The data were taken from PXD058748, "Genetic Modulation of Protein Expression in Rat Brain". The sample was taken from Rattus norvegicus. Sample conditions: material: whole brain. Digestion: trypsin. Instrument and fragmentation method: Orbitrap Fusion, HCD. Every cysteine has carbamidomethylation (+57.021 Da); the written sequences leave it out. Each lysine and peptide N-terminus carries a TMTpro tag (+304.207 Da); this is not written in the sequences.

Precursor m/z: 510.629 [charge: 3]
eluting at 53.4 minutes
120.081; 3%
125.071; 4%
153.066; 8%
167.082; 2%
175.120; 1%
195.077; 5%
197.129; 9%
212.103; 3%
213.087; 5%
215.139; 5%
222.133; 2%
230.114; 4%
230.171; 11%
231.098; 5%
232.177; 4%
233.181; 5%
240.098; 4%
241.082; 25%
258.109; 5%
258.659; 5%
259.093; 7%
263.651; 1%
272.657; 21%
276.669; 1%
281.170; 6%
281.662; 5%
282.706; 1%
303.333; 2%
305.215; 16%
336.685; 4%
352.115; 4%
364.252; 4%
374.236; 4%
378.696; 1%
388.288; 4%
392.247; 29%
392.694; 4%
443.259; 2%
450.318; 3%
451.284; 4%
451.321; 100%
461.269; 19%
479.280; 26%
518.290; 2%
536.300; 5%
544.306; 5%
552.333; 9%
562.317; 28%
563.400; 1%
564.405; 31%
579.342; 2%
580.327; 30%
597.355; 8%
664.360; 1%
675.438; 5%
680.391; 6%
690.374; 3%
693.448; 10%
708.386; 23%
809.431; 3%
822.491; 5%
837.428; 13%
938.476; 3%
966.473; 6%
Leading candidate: SSTQEEIK (confident)
Share of listed intensity explained: 73% | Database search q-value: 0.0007 | Protein match: Cofilin 2, muscle (Predicted), isoform CRA_b (Cfl2, A6HBL2) | Location: 23-30 | Residues whose order the peaks leave open: none
Fragment assignments: 451.321: y1, 564.405: y2, 282.706: y2^2, 693.448: y3, 822.491: y4, 392.247: b1, 479.280: b2, 580.327: b3, 708.386: b4, 837.428: b5, 966.473: b6, 675.438: y3-H2O, 461.269: b2-H2O, 562.317: b3-H2O, 690.374: b4-H2O, 364.252: a1, 451.284: a2, 552.333: a3, 680.391: a4, 809.431: a5, 938.476: a6, 212.103: TQ-H2O internal, 230.114: TQ internal, 231.098: EE-CO internal, 240.098: QE-H2O internal, 241.082: EE-H2O internal, 258.109: QE internal, 259.093: EE internal, 305.215: cleaved tag